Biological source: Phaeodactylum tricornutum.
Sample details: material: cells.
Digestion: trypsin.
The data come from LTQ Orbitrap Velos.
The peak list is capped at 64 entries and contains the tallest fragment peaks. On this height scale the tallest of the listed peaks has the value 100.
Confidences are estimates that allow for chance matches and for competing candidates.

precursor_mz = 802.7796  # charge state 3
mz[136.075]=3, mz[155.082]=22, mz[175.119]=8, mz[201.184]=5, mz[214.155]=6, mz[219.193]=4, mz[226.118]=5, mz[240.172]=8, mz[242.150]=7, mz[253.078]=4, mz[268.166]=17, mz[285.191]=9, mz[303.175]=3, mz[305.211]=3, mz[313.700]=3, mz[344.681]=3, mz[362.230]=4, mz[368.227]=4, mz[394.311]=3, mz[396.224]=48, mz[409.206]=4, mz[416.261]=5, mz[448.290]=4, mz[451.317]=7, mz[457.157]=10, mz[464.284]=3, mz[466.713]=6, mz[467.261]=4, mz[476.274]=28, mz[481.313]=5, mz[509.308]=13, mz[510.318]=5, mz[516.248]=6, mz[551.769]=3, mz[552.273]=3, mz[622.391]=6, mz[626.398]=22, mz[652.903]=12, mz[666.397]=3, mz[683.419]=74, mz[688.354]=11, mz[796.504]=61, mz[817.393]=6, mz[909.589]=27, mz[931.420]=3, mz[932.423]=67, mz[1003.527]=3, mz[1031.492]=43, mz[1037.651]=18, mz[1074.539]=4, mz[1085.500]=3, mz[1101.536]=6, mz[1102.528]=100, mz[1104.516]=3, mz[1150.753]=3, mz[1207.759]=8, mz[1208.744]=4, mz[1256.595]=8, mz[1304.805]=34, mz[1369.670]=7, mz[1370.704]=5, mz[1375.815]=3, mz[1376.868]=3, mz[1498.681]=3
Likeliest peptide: [iTRAQ8plex]-GNPDEDVAPGLQILGPILQR (very high)
Elemental formula: C99[13C]7H176N29[15N]O33
Precursor error: -2.1 ppm
Backbone bonds with an ion: 17 of 19
Protein: Rab GDP dissociation inhibitor (PTTT1_LOCUS21044, A0A8J9S678)
Protein's organism: Phaeodactylum tricornutum
Order not fixed by the main ion series: P3-D4, P16-I17
Peak identities:
mz[136.075]=3 "?", mz[155.082]=22 "internal PG", mz[175.119]=8 "y1", mz[201.184]=5 "?", mz[214.155]=6 "internal LQ-CO", mz[219.193]=4 "?", mz[226.118]=5 "internal APG", mz[240.172]=8 "?", mz[242.150]=7 "internal LQ", mz[253.078]=4 "?", mz[268.166]=17 "internal VAP", mz[285.191]=9 "?", mz[303.175]=3 "y2", mz[305.211]=3 "cleaved tag", mz[313.700]=3 "y5²⁺", mz[344.681]=3 "?", mz[362.230]=4 "b1", mz[368.227]=4 "?", mz[394.311]=3 "?", mz[396.224]=48 "internal PGLQ", mz[409.206]=4 "?", mz[416.261]=5 "y3", mz[448.290]=4 "a2", mz[451.317]=7 "?", mz[457.157]=10 "internal PDED", mz[464.284]=3 "?", mz[466.713]=6 "?", mz[467.261]=4 "?", mz[476.274]=28 "b2", mz[481.313]=5 "?", mz[509.308]=13 "internal PGLQI", mz[510.318]=5 "?", mz[516.248]=6 "?", mz[551.769]=3 "?", mz[552.273]=3 "?", mz[622.391]=6 "internal PGLQIL", mz[626.398]=22 "y5", mz[652.903]=12 "y12²⁺", mz[666.397]=3 "y6-NH3", mz[683.419]=74 "y6", mz[688.354]=11 "b4", mz[796.504]=61 "y7", mz[817.393]=6 "b5", mz[909.589]=27 "y8", mz[931.420]=3 "?", mz[932.423]=67 "b6", mz[1003.527]=3 "?", mz[1031.492]=43 "b7", mz[1037.651]=18 "y9", mz[1074.539]=4 "a8", mz[1085.500]=3 "b8-NH3", mz[1101.536]=6 "?", mz[1102.528]=100 "b8", mz[1104.516]=3 "?", mz[1150.753]=3 "y10", mz[1207.759]=8 "y11", mz[1208.744]=4 "?", mz[1256.595]=8 "b10", mz[1304.805]=34 "y12", mz[1369.670]=7 "b11", mz[1370.704]=5 "?", mz[1375.815]=3 "y13", mz[1376.868]=3 "?", mz[1498.681]=3 "?"